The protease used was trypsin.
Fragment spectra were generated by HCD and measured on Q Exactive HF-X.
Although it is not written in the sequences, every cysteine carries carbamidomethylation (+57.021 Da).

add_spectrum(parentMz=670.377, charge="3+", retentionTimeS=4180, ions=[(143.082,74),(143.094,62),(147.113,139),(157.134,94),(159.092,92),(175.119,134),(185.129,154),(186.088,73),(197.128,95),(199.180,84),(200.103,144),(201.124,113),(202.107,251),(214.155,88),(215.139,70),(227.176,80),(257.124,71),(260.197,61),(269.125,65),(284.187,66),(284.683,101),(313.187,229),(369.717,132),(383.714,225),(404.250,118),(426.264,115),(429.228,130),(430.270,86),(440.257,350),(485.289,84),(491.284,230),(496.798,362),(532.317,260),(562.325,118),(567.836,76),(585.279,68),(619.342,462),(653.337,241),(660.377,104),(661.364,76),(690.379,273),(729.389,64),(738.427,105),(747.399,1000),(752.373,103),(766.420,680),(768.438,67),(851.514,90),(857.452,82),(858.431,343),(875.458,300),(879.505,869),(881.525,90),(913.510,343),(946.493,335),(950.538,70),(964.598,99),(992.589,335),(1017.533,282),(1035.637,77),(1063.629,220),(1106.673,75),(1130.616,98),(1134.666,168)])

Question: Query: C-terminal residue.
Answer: Lysine (K).

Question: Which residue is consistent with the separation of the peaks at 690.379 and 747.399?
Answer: The gap comes to 57.020. The residue that fits is glycine (G), residue mass 57.021.

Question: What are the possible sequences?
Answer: DLRPGNLLLAAQGAGASGSLK, probability 0.99

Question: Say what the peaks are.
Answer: y1 +K at 147.113, y2 +L at 260.197, y4 +GS at 404.250, y5 +S at 491.284, y6 +A at 562.325, y7 +G at 619.342, y8 +A at 690.379, y9 +G at 747.399, y10 +Q at 875.458, y11 +A at 946.493, y12 +A at 1017.533, y13 +L at 1130.616, b6 at 653.337, b7 +L at 766.420, b7²⁺ at 383.714, b8 +L at 879.505, b8²⁺ at 440.257, b9 +L at 992.589, b9²⁺ at 496.798, b10 +A at 1063.629, b10²⁺ at 532.317, b11 +A at 1134.666, b11²⁺ at 567.836, b13²⁺ +QG at 660.377, y9-H2O at 729.389, y10-H2O at 857.452, y10-NH3 at 858.431, y10-H2O²⁺ at 429.228, a2 at 201.124, a7 at 738.427, a8 at 851.514, a9 at 964.598, a10 at 1035.637, a11 at 1106.673, int(AA) at 143.082, int(LA-CO) at 157.134, int(LA) at 185.129, int(QG) at 186.088, int(LL-CO) at 199.180, int(AQ) at 200.103, int(LL) at 227.176, int(AQG) at 257.124, int(PGN) at 269.125

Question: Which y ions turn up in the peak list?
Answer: y1, y2, y4, y5, y6, y7, y8, y9, y10, y11, y12 and y13.

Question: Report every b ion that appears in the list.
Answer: b6, b7, b8, b9, b10, b11 and b13.

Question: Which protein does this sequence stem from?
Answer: Myosin light chain kinase (MLCK) (CAMK, D8LEF0), residues 172 to 192.